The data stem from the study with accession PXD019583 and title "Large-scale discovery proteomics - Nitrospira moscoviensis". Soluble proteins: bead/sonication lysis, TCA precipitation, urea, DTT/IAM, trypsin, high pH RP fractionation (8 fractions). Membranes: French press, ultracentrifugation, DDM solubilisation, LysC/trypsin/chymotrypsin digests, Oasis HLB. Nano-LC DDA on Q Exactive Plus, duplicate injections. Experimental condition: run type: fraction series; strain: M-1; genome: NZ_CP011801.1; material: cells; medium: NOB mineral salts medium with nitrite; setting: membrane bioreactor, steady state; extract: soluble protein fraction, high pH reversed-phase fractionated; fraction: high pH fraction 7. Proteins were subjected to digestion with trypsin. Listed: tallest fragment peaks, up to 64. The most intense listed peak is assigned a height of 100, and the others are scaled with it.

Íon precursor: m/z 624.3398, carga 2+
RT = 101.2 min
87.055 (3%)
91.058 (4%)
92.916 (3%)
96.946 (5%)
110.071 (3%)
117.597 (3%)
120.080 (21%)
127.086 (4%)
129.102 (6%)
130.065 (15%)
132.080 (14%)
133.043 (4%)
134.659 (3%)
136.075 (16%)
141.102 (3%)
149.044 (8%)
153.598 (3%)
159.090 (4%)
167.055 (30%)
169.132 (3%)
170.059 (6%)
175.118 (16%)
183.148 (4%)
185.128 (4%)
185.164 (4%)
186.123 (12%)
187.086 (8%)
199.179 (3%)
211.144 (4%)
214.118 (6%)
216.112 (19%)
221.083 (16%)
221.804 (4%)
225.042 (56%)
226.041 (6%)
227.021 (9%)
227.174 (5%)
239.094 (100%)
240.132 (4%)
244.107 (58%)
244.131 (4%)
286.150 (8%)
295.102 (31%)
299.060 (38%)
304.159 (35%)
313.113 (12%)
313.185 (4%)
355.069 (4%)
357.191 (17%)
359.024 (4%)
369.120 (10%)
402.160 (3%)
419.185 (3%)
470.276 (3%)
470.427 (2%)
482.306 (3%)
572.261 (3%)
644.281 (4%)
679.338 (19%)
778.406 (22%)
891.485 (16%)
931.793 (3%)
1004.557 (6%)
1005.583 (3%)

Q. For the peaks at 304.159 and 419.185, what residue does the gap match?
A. Subtraction gives 115.026, which matches the residue mass of aspartate (D) (115.027).

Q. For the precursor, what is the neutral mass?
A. Neutral mass: 1246.665 Da; formula: (m/z − 1.00728) × 2.

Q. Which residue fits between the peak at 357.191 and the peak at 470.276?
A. The interval measures 113.085 and matches leucine or isoleucine (L/I), residue mass 113.084.

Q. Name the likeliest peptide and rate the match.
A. GWLLVFLDER [very strong, 99%]

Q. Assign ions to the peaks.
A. 175.118 = y1+, 304.159 = y2+, 419.185 = y3+, 679.338 = y5+, 778.406 = y6+, 891.485 = y7+, 244.107 = b2+, 357.191 = b3+, 470.276 = b4+, 286.150 = y2-H2O+, 402.160 = y3-NH3+, 216.112 = a2+, 120.080 = imm F, 159.090 = imm W

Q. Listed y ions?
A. y1, y2, y3, y5, y6 and y7.

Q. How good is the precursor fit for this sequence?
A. Expected m/z 624.3428; deviation -4.8 ppm.